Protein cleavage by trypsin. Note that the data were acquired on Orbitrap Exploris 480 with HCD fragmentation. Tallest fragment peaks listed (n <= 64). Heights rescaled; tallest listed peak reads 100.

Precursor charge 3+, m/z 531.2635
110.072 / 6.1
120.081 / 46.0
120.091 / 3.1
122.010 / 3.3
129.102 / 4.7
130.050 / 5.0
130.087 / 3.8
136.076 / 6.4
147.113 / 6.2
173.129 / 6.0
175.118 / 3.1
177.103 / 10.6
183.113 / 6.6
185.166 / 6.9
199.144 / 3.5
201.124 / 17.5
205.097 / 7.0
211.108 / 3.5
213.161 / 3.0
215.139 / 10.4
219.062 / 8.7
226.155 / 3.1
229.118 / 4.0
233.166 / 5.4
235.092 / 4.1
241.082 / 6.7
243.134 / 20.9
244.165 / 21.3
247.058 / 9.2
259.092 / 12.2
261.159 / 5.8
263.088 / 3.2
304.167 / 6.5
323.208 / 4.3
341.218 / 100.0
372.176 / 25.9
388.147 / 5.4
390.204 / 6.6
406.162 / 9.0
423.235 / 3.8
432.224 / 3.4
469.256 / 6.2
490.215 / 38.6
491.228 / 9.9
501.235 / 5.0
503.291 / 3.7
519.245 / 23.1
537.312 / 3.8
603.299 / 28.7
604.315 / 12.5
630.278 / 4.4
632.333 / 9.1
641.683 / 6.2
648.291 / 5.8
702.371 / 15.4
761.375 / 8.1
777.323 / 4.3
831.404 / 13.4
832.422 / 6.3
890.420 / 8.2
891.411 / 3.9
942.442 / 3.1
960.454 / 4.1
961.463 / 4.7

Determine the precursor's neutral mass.
1590.769 Da, i.e. (m/z − 1.00728) × 3.

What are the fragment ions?
147.113 y1+, 244.165 y2+, 341.218 y3+, 490.215 y4+, 603.299 y5+, 702.371 y6+, 831.404 y7+, 960.454 y8+, 243.134 b2+, 372.176 b3+, 519.245 b4+, 632.333 b5+, 761.375 b6+, 890.420 b7+, 129.102 y1-H2O+, 130.087 y1-NH3+, 226.155 y2-H2O+, 323.208 y3-H2O+, 942.442 y8-H2O+, 501.235 b4-H2O+, 215.139 a2+, 185.166 internal VL-CO, 201.124 internal EV-CO, 211.108 internal EV-H2O, 213.161 internal VL, 219.062 internal C[Methylthio]P-CO, 229.118 internal EV, 233.166 internal FL-CO, 235.092 internal LC[Methylthio]-CO, 241.082 internal EE-H2O, 247.058 internal C[Methylthio]P, 259.092 internal EE, 261.159 internal FL, 263.088 internal LC[Methylthio], 390.204 internal EFL, 406.162 internal EEF, 120.081 imm F, 961.463 y8+ iso1

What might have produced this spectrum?
IEEFLEEVLC[Methylthio]PPK (99%)

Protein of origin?
Chloride intracellular channel protein 4 (Clic4, Q9Z0W7), residues 91 to 103.